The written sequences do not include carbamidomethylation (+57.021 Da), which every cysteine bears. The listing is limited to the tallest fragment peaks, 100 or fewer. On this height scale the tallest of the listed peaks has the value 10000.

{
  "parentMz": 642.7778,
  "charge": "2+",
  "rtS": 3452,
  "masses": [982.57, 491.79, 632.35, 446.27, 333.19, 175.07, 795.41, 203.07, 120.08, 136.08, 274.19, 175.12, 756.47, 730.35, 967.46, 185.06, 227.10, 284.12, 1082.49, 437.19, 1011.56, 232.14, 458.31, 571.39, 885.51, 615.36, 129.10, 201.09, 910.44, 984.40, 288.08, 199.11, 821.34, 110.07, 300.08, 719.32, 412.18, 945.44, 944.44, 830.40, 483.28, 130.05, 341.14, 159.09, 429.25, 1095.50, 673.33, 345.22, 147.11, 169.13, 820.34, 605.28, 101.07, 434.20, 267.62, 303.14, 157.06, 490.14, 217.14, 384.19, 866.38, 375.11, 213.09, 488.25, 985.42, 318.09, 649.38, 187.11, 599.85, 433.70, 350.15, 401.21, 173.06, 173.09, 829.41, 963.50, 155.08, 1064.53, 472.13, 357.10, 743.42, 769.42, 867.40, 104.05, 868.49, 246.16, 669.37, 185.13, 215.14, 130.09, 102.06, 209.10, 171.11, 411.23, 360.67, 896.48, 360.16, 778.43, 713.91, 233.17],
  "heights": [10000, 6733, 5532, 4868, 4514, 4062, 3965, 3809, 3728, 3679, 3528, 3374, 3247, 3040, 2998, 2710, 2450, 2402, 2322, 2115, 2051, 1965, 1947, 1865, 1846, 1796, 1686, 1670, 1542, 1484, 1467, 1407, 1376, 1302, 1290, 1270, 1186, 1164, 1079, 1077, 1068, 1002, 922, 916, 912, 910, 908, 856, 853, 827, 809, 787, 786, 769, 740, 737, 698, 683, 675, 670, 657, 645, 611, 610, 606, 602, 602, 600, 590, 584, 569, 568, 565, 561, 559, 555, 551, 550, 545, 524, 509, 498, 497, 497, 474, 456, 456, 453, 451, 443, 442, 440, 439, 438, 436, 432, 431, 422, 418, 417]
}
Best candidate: DSDGDYWITGR
Match probability: 99%
Mods: none
Matched intensity: 36%
Source protein: Acetyl-coenzyme A synthetase (acs, A0ABX6EJQ9)
Residues whose order the peaks leave open: D1-S2
Ion assignments: {"136.08": "Imm-Y", "159.09": "Imm-W", "175.07": "a2", "175.12": "y1", "185.06": "b2-H2O", "203.07": "b2", "232.14": "y2", "288.08": "internal DGD", "300.08": "b3-H2O", "318.09": "b3", "333.19": "y3", "357.10": "b4-H2O", "375.11": "b4", "429.25": "y4-NH3", "446.27": "y4", "472.13": "b5-H2O", "490.14": "b5", "632.35": "y5", "795.41": "y6", "910.44": "y7", "967.46": "y8", "1082.49": "y9"}
Looks chimeric with: HAGGNPANFLDVGGGASPER [z=3] - b2 209.10, y3 401.21, b5 437.19, y4 488.25, b7 605.28, y7 673.33, b8 719.32, y8 730.35, y9 829.41

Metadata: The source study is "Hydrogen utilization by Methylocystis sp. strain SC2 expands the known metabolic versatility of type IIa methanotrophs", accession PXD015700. The sample derives from Methylocystis hydrogenophila. The sample: strain: SC2; material: cells. The digestion used trypsin. Spectra were acquired on Q Exactive.